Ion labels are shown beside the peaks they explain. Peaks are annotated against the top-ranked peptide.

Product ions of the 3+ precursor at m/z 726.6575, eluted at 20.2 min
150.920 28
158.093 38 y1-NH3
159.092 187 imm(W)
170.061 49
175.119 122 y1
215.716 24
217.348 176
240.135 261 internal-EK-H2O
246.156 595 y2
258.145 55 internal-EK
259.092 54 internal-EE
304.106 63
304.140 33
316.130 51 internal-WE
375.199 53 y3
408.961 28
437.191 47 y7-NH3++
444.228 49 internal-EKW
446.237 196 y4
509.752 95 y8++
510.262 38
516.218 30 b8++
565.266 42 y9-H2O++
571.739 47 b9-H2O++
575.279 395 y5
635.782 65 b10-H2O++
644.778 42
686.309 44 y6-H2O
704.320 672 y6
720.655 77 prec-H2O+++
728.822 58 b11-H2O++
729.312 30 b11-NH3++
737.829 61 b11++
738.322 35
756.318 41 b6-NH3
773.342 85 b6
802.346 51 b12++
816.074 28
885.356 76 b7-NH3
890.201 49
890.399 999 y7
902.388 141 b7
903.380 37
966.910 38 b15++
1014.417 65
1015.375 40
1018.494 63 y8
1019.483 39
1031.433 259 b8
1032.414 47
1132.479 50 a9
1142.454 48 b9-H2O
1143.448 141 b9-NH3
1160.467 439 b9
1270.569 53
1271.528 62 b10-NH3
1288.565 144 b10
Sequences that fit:
  QTEREEEEEKWEEAEAR [99%]
Modified residues: none
Molecular formula: C89H136N26O38
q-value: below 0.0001
Protein match: Chromogranin-A (CHGA, P05059)
Position in protein: 221-237
Residues whose order the peaks leave open: Q1-E6

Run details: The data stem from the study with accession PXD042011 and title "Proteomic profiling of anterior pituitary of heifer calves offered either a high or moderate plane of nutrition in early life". organism=Bos taurus. The proteins were cleaved with trypsin. How were the spectra acquired? On Q Exactive HF, using HCD.